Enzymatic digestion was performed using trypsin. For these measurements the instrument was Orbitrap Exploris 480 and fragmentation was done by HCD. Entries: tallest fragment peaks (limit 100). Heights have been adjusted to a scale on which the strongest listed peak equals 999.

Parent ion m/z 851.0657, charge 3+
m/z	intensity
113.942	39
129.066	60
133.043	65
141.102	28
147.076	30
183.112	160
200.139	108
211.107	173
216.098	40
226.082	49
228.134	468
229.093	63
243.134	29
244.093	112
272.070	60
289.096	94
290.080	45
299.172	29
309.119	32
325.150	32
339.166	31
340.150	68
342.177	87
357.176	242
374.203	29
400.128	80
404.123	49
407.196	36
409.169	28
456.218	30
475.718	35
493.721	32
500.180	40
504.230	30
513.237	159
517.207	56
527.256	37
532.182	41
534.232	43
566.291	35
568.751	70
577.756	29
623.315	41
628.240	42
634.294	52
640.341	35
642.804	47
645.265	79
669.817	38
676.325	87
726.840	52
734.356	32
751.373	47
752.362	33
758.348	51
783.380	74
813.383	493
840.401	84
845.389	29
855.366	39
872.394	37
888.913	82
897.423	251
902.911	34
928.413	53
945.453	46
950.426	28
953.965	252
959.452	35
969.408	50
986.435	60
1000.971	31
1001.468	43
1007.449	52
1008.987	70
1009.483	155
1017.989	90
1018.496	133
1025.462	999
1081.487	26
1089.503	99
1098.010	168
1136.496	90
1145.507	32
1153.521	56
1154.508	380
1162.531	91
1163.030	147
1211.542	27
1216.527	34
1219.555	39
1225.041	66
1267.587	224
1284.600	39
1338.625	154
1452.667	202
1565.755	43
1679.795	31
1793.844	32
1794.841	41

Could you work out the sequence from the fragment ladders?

The neutral mass calculated from the precursor m/z 851.0657 and charge 3+ is 2550.175 Da.

Reading the y ions from the C-terminus, with water plus a proton (19.018) as the start:
y ion 676.325: +657.307 = a gap, not read here
y ion 813.383: +137.058 = H
y ion 928.413: +115.030 = D
y ion 1025.462: +97.049 = P
y ion 1154.508: +129.046 = E
y ion 1267.587: +113.079 = L/I
y ion 1338.625: +71.038 = A
y ion 1452.667: +114.042 = N
y ion 1565.755: +113.088 = L/I
y ion 1679.795: +114.040 = N
y ion 1793.844: +114.049 = N
Going from the last y ion to the whole peptide (MH+): 757.34 = a gap, not read here

With a proton (1.007) as the starting point, the b ladder from the N-terminus reads:
b2 228.134: +227.127 = a gap that may be A + R, or L/I + N, or Q + V (this step gives no order)
b3 357.176: +129.042 = E
b4 517.207: +160.031 = C(+57.02)
b5 645.265: +128.058 = Q
b6 758.348: +113.083 = L/I
b7 872.394: +114.046 = N
b8 986.435: +114.041 = N
b ion 1284.600: +298.165 = a gap, not read here

Sequence with mass gaps: <gap 227.127>EC[+57.0215]QLNNLNALEPDH<gap 657.307>. Leu and Ile weigh the same, so both are written L.

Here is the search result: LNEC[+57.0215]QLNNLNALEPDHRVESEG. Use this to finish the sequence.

227.127 = LN (calculated 227.127)
657.307 = RVESEG (calculated 657.308)
The whole peptide comes to 2550.177 Da, against 2550.175 measured.

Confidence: 0.99
Fragment matches:
676.325: y6
813.383: y7 +H
407.196: y7(2+)
928.413: y8 +D
1025.462: y9 +P
513.237: y9(2+)
1154.508: y10 +E
577.756: y10(2+)
1267.587: y11 +L
634.294: y11(2+)
1338.625: y12 +A
669.817: y12(2+)
1452.667: y13 +N
726.840: y13(2+)
1565.755: y14 +L
783.380: y14(2+)
1679.795: y15 +N
840.401: y15(2+)
1793.844: y16 +N
897.423: y16(2+)
953.965: y17(2+) +L
1017.989: y18(2+) +Q
1098.010: y19(2+) +C[+57.0215]
1162.531: y20(2+) +E
1219.555: y21(2+) +N
228.134: b2 +LN
357.176: b3 +E
517.207: b4 +C[+57.0215]
645.265: b5 +Q
758.348: b6 +L
872.394: b7 +N
986.435: b8 +N
1284.600: b11 +LNA
1007.449: y9-H2O
504.230: y9-H2O(2+)
1136.496: y10-H2O
568.751: y10-H2O(2+)
888.913: y16-NH3(2+)
945.453: y17-NH3(2+)
1008.987: y18-H2O(2+)
1009.483: y18-NH3(2+)
1089.503: y19-NH3(2+)
1153.521: y20-H2O(2+)
211.107: b2-NH3
339.166: b3-H2O
340.150: b3-NH3
500.180: b4-NH3
628.240: b5-NH3
855.366: b7-NH3
969.408: b8-NH3
200.139: a2
845.389: prec-NH3(3+)
216.098: int(NE-CO)
226.082: int(NE-H2O)
229.093: int(NN)
243.134: int(LE)
244.093: int(NE)
272.070: int(EC[+57.0215]-H2O)
289.096: int(C[+57.0215]Q)
290.080: int(EC[+57.0215])
299.172: int(LNA)
342.177: int(LNN)
404.123: int(NEC[+57.0215])
456.218: int(NNLN)
532.182: int(NEC[+57.0215]Q)
734.356: int(PDHRVE)
133.043: immonium C(cam)
1018.496: y18(2+)+i
1163.030: y20(2+)+i
1794.841: y16+i